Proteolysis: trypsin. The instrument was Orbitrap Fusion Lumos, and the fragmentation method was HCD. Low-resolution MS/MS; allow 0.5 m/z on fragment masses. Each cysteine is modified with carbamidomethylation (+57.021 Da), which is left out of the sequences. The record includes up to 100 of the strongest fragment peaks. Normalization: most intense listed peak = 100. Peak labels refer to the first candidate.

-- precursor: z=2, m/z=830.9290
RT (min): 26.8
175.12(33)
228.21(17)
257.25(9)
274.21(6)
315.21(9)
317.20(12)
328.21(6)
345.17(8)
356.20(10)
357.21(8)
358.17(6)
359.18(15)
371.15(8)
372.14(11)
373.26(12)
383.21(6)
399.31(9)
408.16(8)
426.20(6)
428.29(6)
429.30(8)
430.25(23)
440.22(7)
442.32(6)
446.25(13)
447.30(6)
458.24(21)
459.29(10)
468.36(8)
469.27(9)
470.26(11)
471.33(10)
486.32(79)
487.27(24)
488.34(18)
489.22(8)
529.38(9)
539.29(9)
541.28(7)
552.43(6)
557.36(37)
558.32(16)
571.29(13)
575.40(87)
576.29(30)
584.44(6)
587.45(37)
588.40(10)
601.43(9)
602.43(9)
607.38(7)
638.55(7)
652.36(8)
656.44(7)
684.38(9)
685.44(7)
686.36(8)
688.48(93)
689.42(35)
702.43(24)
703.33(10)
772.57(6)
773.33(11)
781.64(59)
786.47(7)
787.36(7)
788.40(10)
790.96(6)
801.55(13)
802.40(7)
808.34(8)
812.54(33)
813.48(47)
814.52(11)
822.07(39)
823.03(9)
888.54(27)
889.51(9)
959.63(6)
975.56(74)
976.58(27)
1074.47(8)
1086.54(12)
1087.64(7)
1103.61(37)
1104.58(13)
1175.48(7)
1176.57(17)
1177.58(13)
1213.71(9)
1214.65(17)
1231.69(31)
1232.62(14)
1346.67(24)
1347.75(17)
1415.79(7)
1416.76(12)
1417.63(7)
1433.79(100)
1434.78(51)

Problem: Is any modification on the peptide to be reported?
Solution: None to report.

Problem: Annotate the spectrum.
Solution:
175.12: y1
228.21: b2
315.21: b3
359.18: y3
430.25: b4
488.34: y4
489.22: y4 iso1
541.28: b5-NH3
552.43: y10^2
558.32: b5
587.45: y5
588.40: y5 iso1
607.38: y11-H2O^2
684.38: y6-H2O
686.36: b6
702.43: y6
703.33: y6 iso1
772.57: y14-H2O^2
773.33: b7
781.64: y14^2
801.55: y7
802.40: y7 iso1
822.07: p-H2O^2
888.54: y8
889.51: y8 iso1
959.63: b9
975.56: y9
976.58: y9 iso1
1074.47: b10
1103.61: y10
1104.58: y10 iso1
1214.65: y11-NH3
1231.69: y11
1232.62: y11 iso1
1346.67: y12
1347.75: y12 iso1
1415.79: y13-H2O
1433.79: y13
1434.78: y13 iso1

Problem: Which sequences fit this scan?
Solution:
1) VKSDQQSSVDVEAIR [almost certain]